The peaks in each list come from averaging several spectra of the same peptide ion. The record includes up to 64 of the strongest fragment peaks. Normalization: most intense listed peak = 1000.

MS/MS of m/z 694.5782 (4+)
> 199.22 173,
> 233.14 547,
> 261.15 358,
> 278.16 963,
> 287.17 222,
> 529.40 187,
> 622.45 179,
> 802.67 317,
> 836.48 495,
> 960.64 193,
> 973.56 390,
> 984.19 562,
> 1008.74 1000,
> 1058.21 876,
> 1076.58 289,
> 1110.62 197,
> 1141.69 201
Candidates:
1) YNASQVPPEWHGWLHHITDSTGDK - probable
Modifications: none
Chemical formula: C125H175N35O38
Calculated monoisotopic mass: 2774.2837 Da
Explained intensity: 57%
Cleavages seen: 7 of 23
Annotation:
* 261.15 = b2-NH3
* 278.16 = b2
* 529.40 = y14-H2O^3
* 622.45 = y6
* 802.67 = y14^2
* 836.48 = y8
* 973.56 = y9
* 1008.74 = y17^2
* 1110.62 = y10

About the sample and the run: Material from Zea mays was analysed. Precursors were fragmented using HCD. Fragments were measured at unit resolution, so match them within 0.5 m/z.